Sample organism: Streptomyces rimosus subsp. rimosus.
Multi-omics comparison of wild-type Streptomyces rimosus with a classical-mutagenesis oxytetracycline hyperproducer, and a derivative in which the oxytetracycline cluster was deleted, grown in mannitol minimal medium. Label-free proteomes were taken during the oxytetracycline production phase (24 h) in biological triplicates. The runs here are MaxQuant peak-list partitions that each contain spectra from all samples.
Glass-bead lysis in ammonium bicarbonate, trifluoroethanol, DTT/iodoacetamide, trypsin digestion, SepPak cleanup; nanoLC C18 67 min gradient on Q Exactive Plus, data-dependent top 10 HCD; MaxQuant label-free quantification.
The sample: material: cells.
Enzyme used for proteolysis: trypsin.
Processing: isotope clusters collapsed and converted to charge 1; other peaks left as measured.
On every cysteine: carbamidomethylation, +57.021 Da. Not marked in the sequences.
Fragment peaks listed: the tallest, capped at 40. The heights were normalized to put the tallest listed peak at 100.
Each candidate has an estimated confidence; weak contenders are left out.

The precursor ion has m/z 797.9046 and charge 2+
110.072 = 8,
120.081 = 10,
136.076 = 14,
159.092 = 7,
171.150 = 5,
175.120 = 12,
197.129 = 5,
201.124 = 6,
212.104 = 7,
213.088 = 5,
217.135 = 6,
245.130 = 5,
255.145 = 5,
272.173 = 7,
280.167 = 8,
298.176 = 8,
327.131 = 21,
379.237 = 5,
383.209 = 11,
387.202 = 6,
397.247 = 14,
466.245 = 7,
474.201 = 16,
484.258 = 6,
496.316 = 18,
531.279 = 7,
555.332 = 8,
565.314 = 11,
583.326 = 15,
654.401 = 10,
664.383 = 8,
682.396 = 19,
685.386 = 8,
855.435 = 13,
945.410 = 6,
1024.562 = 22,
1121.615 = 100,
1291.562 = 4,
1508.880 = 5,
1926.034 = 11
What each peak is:
y1 +R 175.120
y2 +P 272.173
y5 +WNI 685.386
y8 +PEI 1024.562
y9 +P 1121.615
b2 +FP 245.130
b4 +ND 474.201
y2-NH3 255.145
a2 217.135
int PN 212.104
int DP 213.088
int PND 327.131
Imm-F 120.081
Imm-W 159.092
Ranking:
  FPNDPPEIWNIPR - 99%
Elemental formula: C75H107N19O20; Calculated mass: 1593.7940 Da; Precursor mass error: +0.4 ppm; Bonds covered: 6 of 12; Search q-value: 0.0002; Source protein: NB-ARC domain protein (SRIMR7_12925, A0ABY3YYC4); Protein positions: 158-170; Neutral mass: 1593.795 Da; Stretches of unproven order: F1-P2, N3-D4, P6-I8, W9-I11